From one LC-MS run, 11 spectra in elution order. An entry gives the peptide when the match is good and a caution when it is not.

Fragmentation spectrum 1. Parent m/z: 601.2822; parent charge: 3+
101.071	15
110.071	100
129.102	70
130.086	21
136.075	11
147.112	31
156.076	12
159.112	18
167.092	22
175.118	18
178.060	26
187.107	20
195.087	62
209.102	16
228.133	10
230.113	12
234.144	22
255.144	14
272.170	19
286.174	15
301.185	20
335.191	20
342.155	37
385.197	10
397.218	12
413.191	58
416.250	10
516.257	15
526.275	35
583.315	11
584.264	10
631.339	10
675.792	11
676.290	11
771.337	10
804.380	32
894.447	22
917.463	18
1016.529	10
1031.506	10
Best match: KPDENPEQESSASAVGR picked at isotope +1 (confidence 50%); or anything else (confidence 50%)
Measured neutral mass: 1800.825 Da (M+1 peak)
What each peak is: y1 = 175.12; Q immonium = 101.07; b5 = 584.26

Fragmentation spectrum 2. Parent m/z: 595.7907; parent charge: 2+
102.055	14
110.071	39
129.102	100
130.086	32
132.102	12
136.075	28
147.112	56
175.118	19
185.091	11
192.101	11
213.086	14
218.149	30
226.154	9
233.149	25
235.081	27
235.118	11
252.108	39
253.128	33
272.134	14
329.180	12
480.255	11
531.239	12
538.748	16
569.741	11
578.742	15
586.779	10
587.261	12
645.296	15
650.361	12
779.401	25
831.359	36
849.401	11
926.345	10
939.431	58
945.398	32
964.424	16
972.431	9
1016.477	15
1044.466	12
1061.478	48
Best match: RDPEFADNVK (confidence 99%)
Modifications: none
Formula: C51H79N15O18
Measured neutral mass: 1189.567 Da
Residues the ladder does not order: R1-D2, P3-F5, A6-D7
What each peak is: y1-H2O = 129.10; y1 = 147.11; b7 = 831.36; y1-NH3 = 130.09; b8 = 945.40; b5 = 645.30; a9 = 1016.48; b2 = 272.13; E immonium = 102.06; b9 = 1044.47

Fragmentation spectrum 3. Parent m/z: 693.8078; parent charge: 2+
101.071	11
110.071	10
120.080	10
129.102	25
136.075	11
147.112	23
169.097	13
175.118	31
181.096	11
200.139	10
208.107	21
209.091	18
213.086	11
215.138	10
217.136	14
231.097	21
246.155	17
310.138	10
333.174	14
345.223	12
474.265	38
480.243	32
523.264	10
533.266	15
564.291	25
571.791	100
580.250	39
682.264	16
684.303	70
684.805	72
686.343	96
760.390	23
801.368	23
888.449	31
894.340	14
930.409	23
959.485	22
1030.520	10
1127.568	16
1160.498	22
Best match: QPTEEDPDEGIR picked at isotope +1 (confidence 90%)
Modifications: none
Formula: C56H88N16O25
Measured neutral mass: 1385.601 Da (M+1 peak)
Residues the ladder does not order: Q1-P2, T3-E4, P7-D8, G10-I11
What each peak is: y6 = 686.34; p-H2O 2+ isotope = 684.81; p-H2O 2+ = 684.30; y4 = 474.27; y1 = 175.12; y7 = 801.37; y8 = 930.41; y10 = 1160.50; b2-H2O = 208.11; internal TE = 231.10; b2-NH3 = 209.09; b6-H2O = 682.26; b8-H2O = 894.34; y3 = 345.22; a1 = 101.07; internal DP = 213.09; b3-NH3 = 310.14

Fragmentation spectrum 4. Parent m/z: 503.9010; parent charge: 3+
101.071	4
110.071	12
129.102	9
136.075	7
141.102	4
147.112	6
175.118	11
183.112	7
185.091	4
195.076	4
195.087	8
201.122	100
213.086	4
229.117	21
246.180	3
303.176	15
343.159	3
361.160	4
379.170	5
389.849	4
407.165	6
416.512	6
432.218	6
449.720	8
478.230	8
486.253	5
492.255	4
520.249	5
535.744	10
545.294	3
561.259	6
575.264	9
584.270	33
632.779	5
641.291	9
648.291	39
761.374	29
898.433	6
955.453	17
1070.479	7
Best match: DLNPDGHLSEEQR (confidence 99%)
Modifications: none
Formula: C61H96N20O25
Measured neutral mass: 1508.681 Da
Residues the ladder does not order: D1-L2
What each peak is: a2 = 201.12; y5 = 648.29; y10 2+ = 584.27; y6 = 761.37; b2 = 229.12; y8 = 955.45; y2 = 303.18; H immonium = 110.07; y1 = 175.12; y9 2+ = 535.74; y11 2+ = 641.29; y10-H2O 2+ = 575.26; y8 2+ = 478.23; y7 2+ = 449.72; internal GH = 195.09; y9 = 1070.48; internal PDGH = 407.17; y7 = 898.43; y4 = 561.26; y3 = 432.22; y11-NH3 2+ = 632.78; internal PDGHL = 520.25; Q immonium = 101.07; internal PD-CO = 185.09; y10 3+ = 389.85; internal PD = 213.09; b3 = 343.16

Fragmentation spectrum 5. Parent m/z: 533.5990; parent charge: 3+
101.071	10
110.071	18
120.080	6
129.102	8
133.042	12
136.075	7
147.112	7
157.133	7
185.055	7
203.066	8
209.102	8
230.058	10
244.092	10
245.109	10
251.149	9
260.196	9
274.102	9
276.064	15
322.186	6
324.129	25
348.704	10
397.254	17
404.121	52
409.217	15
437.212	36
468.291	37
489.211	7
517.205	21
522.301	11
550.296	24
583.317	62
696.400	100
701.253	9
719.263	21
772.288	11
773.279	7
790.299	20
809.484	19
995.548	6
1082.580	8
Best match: C[Carbamidomethyl]DQISDAILDAHLK (confidence 99%)
Modifications: carbamidomethylation on C1
Formula: C67H111N19O24S
Measured neutral mass: 1597.775 Da
Residues the ladder does not order: C1-D2
What each peak is: y6 = 696.40; y5 = 583.32; b3 = 404.12; y4 = 468.29; internal LDAH = 437.21; internal DAH = 324.13; b6 = 719.26; b4 = 517.21; b7 = 790.30; y7 = 809.48; H immonium = 110.07; y3 = 397.25; b2 = 276.06; a1 = 133.04; b7-H2O = 772.29; y6 2+ = 348.70; Q immonium = 101.07; internal DQ = 244.09; y2 = 260.20; b6-H2O = 701.25; internal HL = 251.15; internal SDA = 274.10; internal AH = 209.10; internal SD = 203.07; y10 = 1082.58; y1-H2O = 129.10; internal SD-H2O = 185.06; a4 = 489.21; y1 = 147.11; b7-NH3 = 773.28; y9 = 995.55; internal AHL = 322.19

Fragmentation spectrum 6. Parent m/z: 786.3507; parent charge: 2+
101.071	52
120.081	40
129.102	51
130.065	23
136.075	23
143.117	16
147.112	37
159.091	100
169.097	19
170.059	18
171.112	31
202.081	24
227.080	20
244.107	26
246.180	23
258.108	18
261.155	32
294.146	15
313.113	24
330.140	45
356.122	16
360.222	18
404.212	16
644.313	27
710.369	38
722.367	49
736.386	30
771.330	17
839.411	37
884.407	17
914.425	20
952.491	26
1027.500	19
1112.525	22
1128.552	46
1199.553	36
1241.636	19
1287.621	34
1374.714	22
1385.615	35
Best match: WGESC[Carbamidomethyl]LESFTEVK (confidence 99%)
Modifications: carbamidomethylation on C5
Formula: C69H102N16O24S
Measured neutral mass: 1570.687 Da
Residues the ladder does not order: S8-E11
What each peak is: W immonium = 159.09; y1-H2O = 129.10; F immonium = 120.08; y6 = 710.37; y1 = 147.11; y7 = 839.41; y10 = 1199.55; y12 = 1385.62; b2 = 244.11; y8 = 952.49; y2 = 246.18; y9 = 1112.53

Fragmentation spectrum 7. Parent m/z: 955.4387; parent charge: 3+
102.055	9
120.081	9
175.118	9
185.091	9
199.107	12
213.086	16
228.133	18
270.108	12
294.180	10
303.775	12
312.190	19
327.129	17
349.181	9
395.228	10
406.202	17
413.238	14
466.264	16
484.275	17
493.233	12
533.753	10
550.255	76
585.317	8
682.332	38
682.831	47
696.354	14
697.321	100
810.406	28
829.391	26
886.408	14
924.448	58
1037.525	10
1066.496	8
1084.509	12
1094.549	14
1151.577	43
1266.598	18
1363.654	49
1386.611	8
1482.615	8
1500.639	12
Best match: TPITATEDGPTEGDNPDGGLNIFGSGSSR picked at isotope +2 (confidence 90%); or TPITATEDGPTEGDN[Deamidated]PDGGLNIFGSGSSR picked at isotope +1 (confidence 5%)
Modifications: none
Formula: C118H184N34O49
Measured neutral mass: 2863.294 Da (M+2 peak)
Residues the ladder does not order: T1-P2, E7-D8, P10-T11, E12-N15
What each peak is (best match): y7 = 697.32; y6 = 550.26; y9 = 924.45; y14 = 1363.65; y14 2+ isotope = 682.83; y12 = 1151.58; y14 2+ = 682.33; y8 = 810.41; b8 = 829.39; b3 = 312.19; y13 = 1266.60; internal LN = 228.13; b5 = 484.28; internal DNP = 327.13; y4 = 406.20; internal PD = 213.09; b5-H2O = 466.26; b9 = 886.41; b7-H2O = 696.35; y11 = 1094.55; b4 = 413.24; b2 = 199.11; b11 = 1084.51; internal DGP = 270.11; y5 = 493.23; y10 = 1037.53; b3-H2O = 294.18; b4-H2O = 395.23; internal PD-CO = 185.09; E immonium = 102.06; y3 = 349.18; F immonium = 120.08; y1 = 175.12; b11-H2O = 1066.50; b15-NH3 = 1482.62; b6 = 585.32

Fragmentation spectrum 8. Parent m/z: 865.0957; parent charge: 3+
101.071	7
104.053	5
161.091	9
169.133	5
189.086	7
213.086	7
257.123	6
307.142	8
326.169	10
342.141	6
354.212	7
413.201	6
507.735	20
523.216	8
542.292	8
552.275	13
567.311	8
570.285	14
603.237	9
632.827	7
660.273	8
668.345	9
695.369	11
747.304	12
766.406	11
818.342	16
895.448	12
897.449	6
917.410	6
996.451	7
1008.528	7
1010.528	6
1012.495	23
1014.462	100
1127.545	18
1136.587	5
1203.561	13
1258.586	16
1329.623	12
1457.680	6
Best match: unidentified
Measured neutral mass: 2592.265 Da

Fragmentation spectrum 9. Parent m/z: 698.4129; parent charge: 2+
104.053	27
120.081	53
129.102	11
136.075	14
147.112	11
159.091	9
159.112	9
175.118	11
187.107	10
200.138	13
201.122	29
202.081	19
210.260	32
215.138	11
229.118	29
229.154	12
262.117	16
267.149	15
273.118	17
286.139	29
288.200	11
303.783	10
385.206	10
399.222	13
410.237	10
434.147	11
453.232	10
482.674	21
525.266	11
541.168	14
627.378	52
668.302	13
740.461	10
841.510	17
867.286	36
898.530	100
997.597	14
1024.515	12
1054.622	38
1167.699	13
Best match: IDLGVGTIPLEIR (confidence 99%)
Modifications: none
Formula: C63H110N16O19
Measured neutral mass: 1394.811 Da
Residues the ladder does not order: I1-D2, P9-E11
What each peak is: y8 = 898.53; y5 = 627.38; y10 = 1054.62; internal DLG = 286.14; a2 = 201.12; b2 = 229.12; y7 = 841.51; y9 = 997.60; b4 = 399.22; y11 = 1167.70; y1 = 175.12; y2 = 288.20; internal TI = 215.14; y6 = 740.46; internal DLGV = 385.21

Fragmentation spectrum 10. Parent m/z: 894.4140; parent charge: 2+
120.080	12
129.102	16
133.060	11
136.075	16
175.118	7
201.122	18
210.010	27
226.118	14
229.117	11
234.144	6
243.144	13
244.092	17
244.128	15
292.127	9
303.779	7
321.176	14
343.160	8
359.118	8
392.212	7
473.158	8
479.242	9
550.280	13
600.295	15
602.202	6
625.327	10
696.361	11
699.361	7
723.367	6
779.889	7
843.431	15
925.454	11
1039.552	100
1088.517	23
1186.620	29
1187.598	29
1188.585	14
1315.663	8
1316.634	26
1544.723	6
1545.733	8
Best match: DQNDEFPVFASSLYR (confidence 98%)
Modifications: none
Formula: C80H114N20O27
Measured neutral mass: 1786.813 Da
Residues the ladder does not order: D1-Q2, N3-D4, P7-V8, S11-Y14
What each peak is: y9 = 1039.55; y10 = 1186.62; internal SL = 201.12; b2 = 244.09; Y immonium = 136.08; y7 = 843.43; F immonium = 120.08; y6 = 696.36; y5 = 625.33; b4 = 473.16; y11 = 1315.66; internal NDE = 359.12; y13 isotope = 1545.73; y1 = 175.12; y13 = 1544.72; b5 = 602.20

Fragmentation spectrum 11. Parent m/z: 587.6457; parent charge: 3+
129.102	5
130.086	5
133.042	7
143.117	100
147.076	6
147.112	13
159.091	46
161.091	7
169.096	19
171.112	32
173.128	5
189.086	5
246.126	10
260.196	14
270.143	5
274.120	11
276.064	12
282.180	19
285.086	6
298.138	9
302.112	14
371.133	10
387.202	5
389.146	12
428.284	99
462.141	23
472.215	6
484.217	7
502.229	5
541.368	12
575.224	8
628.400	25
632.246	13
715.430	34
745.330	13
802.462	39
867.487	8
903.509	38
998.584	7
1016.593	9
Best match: AVWDC[Carbamidomethyl]LLTSSSLPAIK (confidence 99%)
Modifications: carbamidomethylation on C5
Formula: C79H129N19O24S
Measured neutral mass: 1759.915 Da
Residues the ladder does not order: A1-V2, W3-D4, P13-A14
What each peak is: a2 = 143.12; y4 = 428.28; W immonium = 159.09; y8 = 802.46; y9 = 903.51; y7 = 715.43; b2 = 171.11; y6 = 628.40; internal WDC[Carbamidomethyl] = 462.14; internal PA = 169.10; internal LPA = 282.18; internal WD = 302.11; y2 = 260.20; b6 = 745.33; y1 = 147.11; b5 = 632.25; y5 = 541.37; internal DC[Carbamidomethyl]L = 389.15; internal DC[Carbamidomethyl] = 276.06; internal C[Carbamidomethyl]L = 274.12; internal C[Carbamidomethyl]L-CO = 246.13; y10 = 1016.59; internal WDC[Carbamidomethyl]L = 575.22; internal TS-CO = 161.09; C(cam) immonium = 133.04; y10-H2O = 998.58; b4 = 472.22; internal C[Carbamidomethyl]LL = 387.20; internal TS = 189.09; y1-NH3 = 130.09; y1-H2O = 129.10; internal DC[Carbamidomethyl]LL = 502.23

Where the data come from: The sample was prepared from Actinia fragacea. Digestion of the proteins employed trypsin. Instrument and fragmentation method: Q Exactive HF, HCD.